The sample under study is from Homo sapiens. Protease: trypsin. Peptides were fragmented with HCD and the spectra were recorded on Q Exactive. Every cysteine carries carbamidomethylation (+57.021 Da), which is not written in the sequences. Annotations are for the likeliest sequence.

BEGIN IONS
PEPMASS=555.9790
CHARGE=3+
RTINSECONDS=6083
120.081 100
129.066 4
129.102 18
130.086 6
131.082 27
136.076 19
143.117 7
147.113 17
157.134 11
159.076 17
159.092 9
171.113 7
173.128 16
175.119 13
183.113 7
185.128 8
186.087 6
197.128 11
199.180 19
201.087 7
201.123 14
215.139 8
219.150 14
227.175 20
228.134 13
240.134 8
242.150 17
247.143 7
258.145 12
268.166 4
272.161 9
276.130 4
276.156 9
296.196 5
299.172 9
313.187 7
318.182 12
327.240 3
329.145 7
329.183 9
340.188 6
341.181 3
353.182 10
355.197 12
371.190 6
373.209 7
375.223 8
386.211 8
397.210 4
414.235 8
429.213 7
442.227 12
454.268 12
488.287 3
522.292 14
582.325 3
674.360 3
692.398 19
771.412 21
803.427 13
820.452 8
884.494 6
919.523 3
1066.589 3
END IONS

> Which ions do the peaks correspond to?
m/z 120.081: F immonium
m/z 129.102: y1-H2O
m/z 130.086: y1-NH3
m/z 131.082: a2
m/z 143.117: int GI-CO
m/z 147.113: y1
m/z 157.134: int AL-CO
m/z 159.076: b2
m/z 171.113: int GI
m/z 173.128: int TV-CO
m/z 183.113: int TV-H2O
m/z 185.128: int AL
m/z 186.087: int QG
m/z 197.128: int LT-H2O
m/z 201.123: int TV
m/z 215.139: int LT
m/z 219.150: int FV-CO
m/z 228.134: int VQ
m/z 247.143: int FV
m/z 258.145: y2-H2O
m/z 272.161: b3
m/z 276.156: y2
m/z 299.172: int QGI
m/z 318.182: int GIF
m/z 329.183: int TVQ
m/z 355.197: b4-H2O
m/z 373.209: b4
m/z 375.223: y3
m/z 454.268: b5-H2O
m/z 522.292: y4
m/z 582.325: b6-H2O
m/z 692.398: y6
m/z 803.427: y7-NH3
m/z 820.452: y7
m/z 919.523: y8
m/z 1066.589: y9

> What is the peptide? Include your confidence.
SALTVQFVQGIFVEK, firm

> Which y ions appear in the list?
y1, y2, y3, y4, y6, y7, y8 and y9.

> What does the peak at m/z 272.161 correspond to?
The signal at m/z 272.161 corresponds to b3, namely the first 3 residues (SAL), charge 1+.

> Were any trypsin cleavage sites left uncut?
No, none.